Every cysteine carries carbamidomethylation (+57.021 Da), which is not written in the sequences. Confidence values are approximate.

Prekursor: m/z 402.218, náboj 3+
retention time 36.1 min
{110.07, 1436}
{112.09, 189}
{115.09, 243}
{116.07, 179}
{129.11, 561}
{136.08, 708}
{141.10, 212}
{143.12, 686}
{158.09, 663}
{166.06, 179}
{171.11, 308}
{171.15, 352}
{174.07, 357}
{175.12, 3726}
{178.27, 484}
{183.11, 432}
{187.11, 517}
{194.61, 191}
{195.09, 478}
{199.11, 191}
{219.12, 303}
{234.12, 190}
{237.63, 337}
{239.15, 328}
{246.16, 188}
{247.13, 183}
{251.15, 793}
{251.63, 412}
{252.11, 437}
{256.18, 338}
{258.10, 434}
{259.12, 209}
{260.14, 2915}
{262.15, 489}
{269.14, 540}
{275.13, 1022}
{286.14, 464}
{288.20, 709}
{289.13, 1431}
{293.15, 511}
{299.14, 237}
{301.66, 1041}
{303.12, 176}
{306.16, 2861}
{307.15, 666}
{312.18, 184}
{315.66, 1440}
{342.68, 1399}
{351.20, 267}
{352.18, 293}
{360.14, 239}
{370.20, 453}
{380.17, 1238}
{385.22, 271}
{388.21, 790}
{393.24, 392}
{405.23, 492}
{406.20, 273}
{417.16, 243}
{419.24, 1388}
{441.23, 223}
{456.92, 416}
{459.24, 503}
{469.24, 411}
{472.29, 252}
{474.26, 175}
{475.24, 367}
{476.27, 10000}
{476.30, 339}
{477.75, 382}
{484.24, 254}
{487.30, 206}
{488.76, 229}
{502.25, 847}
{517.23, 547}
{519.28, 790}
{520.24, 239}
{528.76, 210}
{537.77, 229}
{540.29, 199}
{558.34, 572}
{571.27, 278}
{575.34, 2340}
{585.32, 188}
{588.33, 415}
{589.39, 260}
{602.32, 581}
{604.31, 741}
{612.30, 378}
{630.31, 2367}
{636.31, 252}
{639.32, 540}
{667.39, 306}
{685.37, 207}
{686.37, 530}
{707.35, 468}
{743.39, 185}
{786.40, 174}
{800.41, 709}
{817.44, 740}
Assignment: LHHGGQVGLMR (99%)
Modified residues: none
Calculated monoisotopic mass: 1203.6295 Da
Matched intensity: 61%
Backbone bonds with an ion: 8 of 10
Source protein: Probable dihydroorotase protein (RHE_CH01641, Q2K9P6)
Residues: 344-354
Protein's organism: Rhizobium etli
Observed mass: 1203.632 Da
Fragment ions:
  110.07 immonium H
  112.09 immonium R-NH3
  143.12 int GL-CO
  158.09 y(1)-NH3+
  171.11 int GL
  175.12 y(1)+
  194.61 b(3)++
  195.09 int HG
  247.13 int HH-CO
  251.15 b(2)+
  251.63 b(5)++
  252.11 int HGG
  275.13 int HH
  289.13 y(2)-NH3+
  306.16 y(2)+
  307.15 b(6)-NH3++
  315.66 b(6)++
  370.20 b(3)-H2O+
  380.17 int HGGQ
  388.21 b(3)+
  419.24 y(3)+
  459.24 y(4)-NH3+
  469.24 y(9)-NH3++
  474.26 a(5)+
  476.27 y(4)+
  477.75 y(9)++
  484.24 b(5)-H2O+
  502.25 b(5)+
  537.77 y(10)-NH3++
  575.34 y(5)+
  602.32 a(6)+
  612.30 b(6)-H2O+
  630.31 b(6)+
  686.37 y(6)-NH3+
  743.39 y(7)-NH3+
  786.40 b(8)+
  800.41 y(8)-NH3+
  817.44 y(8)+

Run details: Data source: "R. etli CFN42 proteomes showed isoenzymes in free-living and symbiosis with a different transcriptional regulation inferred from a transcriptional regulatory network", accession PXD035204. The sample analysed here came from Rhizobium etli CFN 42. The sample: strain: CFN42; material: free-living cells; setting: free-living culture; time: 6 h growth; medium: minimal medium with ammonium chloride and succinate. The protease here was trypsin. Instrument: LTQ (fragmentation by HCD).